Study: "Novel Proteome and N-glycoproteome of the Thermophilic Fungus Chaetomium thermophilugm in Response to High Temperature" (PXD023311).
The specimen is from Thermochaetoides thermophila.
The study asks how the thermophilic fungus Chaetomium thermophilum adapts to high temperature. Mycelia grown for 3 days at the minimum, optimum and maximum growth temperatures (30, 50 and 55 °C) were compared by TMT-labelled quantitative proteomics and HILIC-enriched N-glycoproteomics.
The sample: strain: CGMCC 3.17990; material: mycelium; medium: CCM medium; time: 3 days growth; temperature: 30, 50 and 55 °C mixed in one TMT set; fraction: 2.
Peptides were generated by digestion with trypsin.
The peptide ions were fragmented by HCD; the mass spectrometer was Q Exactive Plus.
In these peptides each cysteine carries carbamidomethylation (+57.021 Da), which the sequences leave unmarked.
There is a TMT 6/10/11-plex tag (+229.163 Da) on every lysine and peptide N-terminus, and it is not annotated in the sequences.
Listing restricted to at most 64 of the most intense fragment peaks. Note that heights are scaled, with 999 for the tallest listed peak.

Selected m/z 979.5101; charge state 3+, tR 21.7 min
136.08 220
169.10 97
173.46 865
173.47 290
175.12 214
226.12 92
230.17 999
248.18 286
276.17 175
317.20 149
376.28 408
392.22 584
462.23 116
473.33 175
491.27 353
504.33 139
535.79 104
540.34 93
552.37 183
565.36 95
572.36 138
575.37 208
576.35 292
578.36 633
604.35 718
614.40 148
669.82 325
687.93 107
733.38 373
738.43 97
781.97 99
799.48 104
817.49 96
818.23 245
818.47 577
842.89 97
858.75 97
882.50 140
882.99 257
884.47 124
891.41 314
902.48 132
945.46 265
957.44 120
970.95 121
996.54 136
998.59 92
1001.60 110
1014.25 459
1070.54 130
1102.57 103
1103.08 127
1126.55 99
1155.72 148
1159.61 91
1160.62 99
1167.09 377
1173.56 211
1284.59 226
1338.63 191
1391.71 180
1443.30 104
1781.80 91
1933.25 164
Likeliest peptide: SSSLPPKPPGGGDQPMPDVGATETR
How sure: fairly confident
Other contenders: none
Mass error: -1.0 ppm
Intensity explained: 46%
Species: Chaetomium thermophilum
Observed mass: 2935.508 Da
Residues the ladder does not order: P5-K7, P9-D13, P15-M16, P17-D18, V19-E23
Fragment ions:
- whole tag, 230.17
- b4, 604.35
- b7²⁺, 578.36
- b13²⁺, 818.47
- y21²⁺, 1167.09
- y7, 733.38
- b3, 491.27
- y18²⁺, 891.41
- a4, 576.35
- y9, 945.46
- y12-NH3, 1284.59
- y1, 175.12
- y11, 1173.56
- internal PPK, 552.37
- y2, 276.17
- b1, 317.20
- b7, 1155.72
- b14²⁺, 882.50
- b16²⁺, 996.54
- b18²⁺, 1102.57
- y17²⁺, 842.89
- y18, 1781.80